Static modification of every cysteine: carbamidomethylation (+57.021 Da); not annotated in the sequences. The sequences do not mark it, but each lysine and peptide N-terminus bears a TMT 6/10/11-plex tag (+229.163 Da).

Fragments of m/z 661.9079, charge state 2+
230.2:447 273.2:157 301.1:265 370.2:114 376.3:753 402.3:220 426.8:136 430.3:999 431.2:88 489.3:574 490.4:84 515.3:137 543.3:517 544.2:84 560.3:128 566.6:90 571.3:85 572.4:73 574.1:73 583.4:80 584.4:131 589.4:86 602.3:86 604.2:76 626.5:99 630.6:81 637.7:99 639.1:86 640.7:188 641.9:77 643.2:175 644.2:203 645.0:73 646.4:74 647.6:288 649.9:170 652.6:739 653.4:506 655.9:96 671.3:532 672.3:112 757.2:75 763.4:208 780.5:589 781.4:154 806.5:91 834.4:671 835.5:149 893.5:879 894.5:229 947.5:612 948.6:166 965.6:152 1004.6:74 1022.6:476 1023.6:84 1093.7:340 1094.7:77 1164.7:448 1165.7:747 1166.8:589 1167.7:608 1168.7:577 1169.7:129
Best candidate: ALEQYLK [0.60]; AELQYLK [0.35]
The peaks leave doubt about the order of one residue pair.
Measured neutral mass: 1321.801 Da
Interpreted peaks for the first candidate:
a1 273.2
b1 301.1
y1 376.3
y2 489.3
y2 isotope 490.4
a3 515.3
b3 543.3
b3 isotope 544.2
b4 671.3
b4 isotope 672.3
y4-NH3 763.4
y4 780.5
y4 isotope 781.4
a5 806.5
b5 834.4
b5 isotope 835.5
b6 947.5
b6 isotope 948.6
y6-H2O 1004.6
y6 1022.6
y6 isotope 1023.6

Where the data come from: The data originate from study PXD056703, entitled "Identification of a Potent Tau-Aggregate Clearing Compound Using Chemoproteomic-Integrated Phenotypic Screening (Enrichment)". The biological source of the sample is Homo sapiens. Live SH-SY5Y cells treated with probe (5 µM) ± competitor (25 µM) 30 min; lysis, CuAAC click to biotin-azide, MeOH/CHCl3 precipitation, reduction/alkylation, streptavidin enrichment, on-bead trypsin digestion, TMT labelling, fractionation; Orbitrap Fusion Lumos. The sample: strain: SH-SY5Y; material: cell lysate; extract: streptavidin enrichment of probe-labelled proteins. Peptides were generated by digestion with trypsin. Peptides were fragmented with CID and the spectra were recorded on Orbitrap Fusion Lumos. Fragments were measured at unit resolution, so match them within 0.5 m/z.